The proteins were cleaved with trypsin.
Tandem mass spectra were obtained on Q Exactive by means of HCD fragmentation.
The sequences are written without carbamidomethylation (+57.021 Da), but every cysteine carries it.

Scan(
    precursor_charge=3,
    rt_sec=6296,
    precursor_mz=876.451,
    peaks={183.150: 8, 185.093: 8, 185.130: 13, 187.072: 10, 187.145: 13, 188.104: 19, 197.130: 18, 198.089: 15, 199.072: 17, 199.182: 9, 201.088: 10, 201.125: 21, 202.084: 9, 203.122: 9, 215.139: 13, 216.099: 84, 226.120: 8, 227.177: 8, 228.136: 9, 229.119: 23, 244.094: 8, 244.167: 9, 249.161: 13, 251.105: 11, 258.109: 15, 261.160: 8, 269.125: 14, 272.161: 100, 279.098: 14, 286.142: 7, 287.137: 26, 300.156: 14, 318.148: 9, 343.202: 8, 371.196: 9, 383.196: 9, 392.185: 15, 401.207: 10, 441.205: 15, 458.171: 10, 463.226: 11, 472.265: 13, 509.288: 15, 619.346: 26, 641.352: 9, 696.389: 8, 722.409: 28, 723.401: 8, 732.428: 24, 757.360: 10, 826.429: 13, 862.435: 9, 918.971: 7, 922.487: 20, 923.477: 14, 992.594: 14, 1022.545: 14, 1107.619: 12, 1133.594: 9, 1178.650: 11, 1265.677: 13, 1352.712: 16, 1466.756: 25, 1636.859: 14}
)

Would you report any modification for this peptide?
No, none to report.

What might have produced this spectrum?
NTALDYIAEGINSSADFILTENKK
Assignment confidence: firm, 99%
Other contenders: none close

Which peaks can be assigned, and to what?
| m/z | ion |
|---|---|
| 188.104 | a2 |
| 198.089 | b2-H2O |
| 199.072 | b2-NH3 |
| 216.099 | b2 |
| 258.109 | int AEG |
| 269.125 | b3-H2O |
| 287.137 | b3 |
| 300.156 | int ALD |
| 371.196 | int IAEG |
| 383.196 | b4-NH3 |
| 392.185 | int LDY |
| 401.207 | int TALD |
| 619.346 | y5 |
| 732.428 | y6 |
| 862.435 | b8 |
| 918.971 | y17++ |
| 992.594 | y8 |
| 1107.619 | y9 |
| 1178.650 | y10 |
| 1265.677 | y11 |
| 1352.712 | y12 |
| 1466.756 | y13 |
| 1636.859 | y15 |